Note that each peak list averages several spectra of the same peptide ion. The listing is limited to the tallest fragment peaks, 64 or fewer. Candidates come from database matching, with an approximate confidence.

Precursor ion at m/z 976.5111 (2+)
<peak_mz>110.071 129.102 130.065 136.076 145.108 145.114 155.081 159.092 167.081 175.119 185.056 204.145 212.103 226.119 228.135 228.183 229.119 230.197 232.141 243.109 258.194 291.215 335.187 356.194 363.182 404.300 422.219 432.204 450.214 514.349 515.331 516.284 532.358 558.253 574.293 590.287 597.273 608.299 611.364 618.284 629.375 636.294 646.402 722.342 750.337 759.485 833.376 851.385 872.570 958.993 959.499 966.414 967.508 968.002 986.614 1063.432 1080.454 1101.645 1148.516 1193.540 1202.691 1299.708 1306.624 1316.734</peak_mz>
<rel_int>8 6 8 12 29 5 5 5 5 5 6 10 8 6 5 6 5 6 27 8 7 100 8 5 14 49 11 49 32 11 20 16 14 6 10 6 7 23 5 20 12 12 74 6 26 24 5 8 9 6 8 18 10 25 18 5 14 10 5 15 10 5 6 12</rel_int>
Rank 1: (+144.10)-SMSWNTDNLINQIK(+144.10), 99%
Mods: an iTRAQ 4-plex tag on the N-terminus and an iTRAQ 4-plex tag on K14
Matched intensity: 82%
Bond coverage: 13 of 13
Peak labels:
- y1, 291.215
- y4, 646.402
- b3-H2O, 432.204
- y2, 404.300
- b3, 450.214
- cleaved tag, 145.108
- b1, 232.141
- b5, 750.337
- precursor-NH3(2+), 968.002
- y5, 759.485
- a4, 608.299
- y3-NH3, 515.331
- b4-H2O, 618.284
- b7, 966.414
- y7, 986.614
- b9, 1193.540
- y3, 532.358
- b2, 363.182
- b8, 1080.454
- y4-NH3, 629.375
- b4, 636.294
- y10, 1316.734
- y3-H2O, 514.349
- a3, 422.219
- a1, 204.145
- y9, 1202.691
- precursor-H2O(2+), 967.508
- y8, 1101.645
- y6, 872.570
- b6, 851.385
- internal-NQ, 243.109
- a2, 335.187
- b10, 1306.624
- a5, 722.342
- internal-NL, 228.135
- internal-INQ, 356.194
- immonium W, 159.092
- b8-NH3, 1063.432
- y10-NH3, 1299.708
- b6-H2O, 833.376

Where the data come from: Taxon: Plasmodium falciparum. The method of fragmentation was HCD.